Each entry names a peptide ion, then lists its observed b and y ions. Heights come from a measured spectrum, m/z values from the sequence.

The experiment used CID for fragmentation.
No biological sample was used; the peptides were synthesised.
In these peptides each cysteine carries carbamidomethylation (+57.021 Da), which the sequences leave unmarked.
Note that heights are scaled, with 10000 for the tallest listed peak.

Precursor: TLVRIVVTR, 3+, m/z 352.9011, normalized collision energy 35
{421.782, 10000} [y7++]
{215.139, 1100} [b2]
{375.235, 700} [y3]
{478.324, 500} [y8++]
{341.734, 400} [b6++]
{188.121, 200} [y3++]
{372.248, 200} [y6++]
{276.167, 100} [y2]
{583.393, 100} [b5]

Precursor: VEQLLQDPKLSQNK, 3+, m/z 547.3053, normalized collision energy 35
{706.399, 10000} [y12++]
{747.402, 6401} [b13++]
{529.285, 5098} [y9++]
{642.370, 3501} [y11++]
{585.828, 3301} [y10++]
{770.920, 1300} [y13++]
{229.118, 1100} [b2]
{465.256, 900} [y8++]
{470.261, 900} [b4]
{357.177, 700} [b3]
{583.345, 500} [b5]
{711.404, 200} [b6]
{717.425, 200} [y6]
{359.216, 100} [y6++]

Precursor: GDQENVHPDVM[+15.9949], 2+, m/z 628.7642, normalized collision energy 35
{614.260, 10000} [y5]
{477.201, 6899} [y4]
{780.327, 6299} [b7]
{542.740, 4399} [y9++]
{827.372, 4199} [y7]
{1091.475, 3799} [b10]
{643.268, 2800} [b6]
{956.414, 2500} [y8]
{713.329, 1899} [y6]
{600.253, 1801} [y10++]
{992.407, 1500} [b9]
{544.200, 1300} [b5]
{546.241, 1300} [b10++]
{430.157, 1100} [b4]
{265.122, 1000} [y2]
{301.114, 500} [b3]
{380.149, 200} [y3]
{877.380, 200} [b8]
{439.194, 100} [b8++]
{478.711, 100} [y8++]

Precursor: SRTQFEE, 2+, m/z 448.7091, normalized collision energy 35
{749.358, 10000} [b6]
{375.182, 4199} [b6++]
{620.315, 3899} [b5]
{148.060, 3201} [y1]
{473.247, 2700} [b4]
{424.171, 1899} [y3]
{277.103, 1700} [y2]
{653.278, 1300} [y5]
{244.140, 1100} [b2]
{310.661, 300} [b5++]
{345.188, 300} [b3]
{405.193, 300} [y6++]
{552.230, 100} [y4]

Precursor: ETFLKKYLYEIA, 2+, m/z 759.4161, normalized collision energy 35
{714.892, 10000} [b11++]
{658.350, 3301} [b10++]
{694.895, 3000} [y11++]
{1023.587, 2700} [b8]
{644.371, 2600} [y10++]
{899.487, 1600} [y7]
{1186.651, 1500} [b9]
{1027.582, 1400} [y8]
{378.166, 1000} [b3]
{593.829, 1000} [b9++]
{910.503, 900} [b7]
{1315.693, 900} [b10]
{491.250, 700} [b4]
{495.245, 600} [y4]
{619.345, 600} [b5]
{747.440, 600} [b6]
{570.837, 500} [y9++]
{608.329, 400} [y5]
{1140.666, 400} [y9]
{514.295, 300} [y8++]
{1287.735, 300} [y10]
{332.182, 200} [y3]
{512.297, 200} [b8++]
{231.098, 100} [b2]

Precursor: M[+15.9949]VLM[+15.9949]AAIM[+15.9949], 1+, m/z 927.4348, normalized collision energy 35
{762.389, 10000} [b7]
{649.305, 3899} [b6]
{681.331, 1200} [y6]
{568.247, 800} [y5]
{578.268, 800} [b5]
{507.231, 600} [b4]

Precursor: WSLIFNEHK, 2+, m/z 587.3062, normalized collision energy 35
{674.326, 10000} [y5]
{787.410, 6699} [y6]
{900.494, 6201} [y7]
{450.751, 4099} [y7++]
{494.267, 2200} [y8++]
{527.257, 2000} [y4]
{987.526, 1801} [y8]
{274.119, 1600} [b2]
{500.287, 1600} [b4]
{1027.500, 1500} [b8]
{387.203, 1400} [b3]
{284.172, 1200} [y2]
{413.214, 400} [y3]
{890.441, 400} [b7]
{647.355, 300} [b5]
{761.398, 100} [b6]

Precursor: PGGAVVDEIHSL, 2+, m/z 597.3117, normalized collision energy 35
{531.764, 10000} [b11++]
{812.415, 8501} [y7]
{488.248, 5801} [b10++]
{713.346, 5601} [y6]
{382.208, 4700} [b5]
{481.277, 3999} [b6]
{283.140, 3799} [b4]
{911.483, 3701} [y8]
{838.430, 3000} [b9]
{356.193, 2400} [y3]
{469.277, 2100} [y4]
{1062.521, 2100} [b11]
{725.346, 1899} [b8]
{982.520, 1899} [y9]
{1039.542, 1801} [y10]
{975.489, 1400} [b10]
{212.103, 1300} [b3]
{1096.563, 1100} [y11]
{548.785, 800} [y11++]
{219.134, 600} [y2]
{491.764, 600} [y9++]
{357.177, 500} [y6++]
{520.275, 500} [y10++]
{456.245, 300} [y8++]

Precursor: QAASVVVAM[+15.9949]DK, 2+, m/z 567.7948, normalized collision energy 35
{678.349, 10000} [y6]
{579.281, 6250} [y5]
{480.212, 5835} [y4]
{777.417, 2084} [y7]
{935.487, 2084} [y9]
{864.450, 1666} [y8]
{409.175, 1250} [y3]
{457.241, 417} [b5]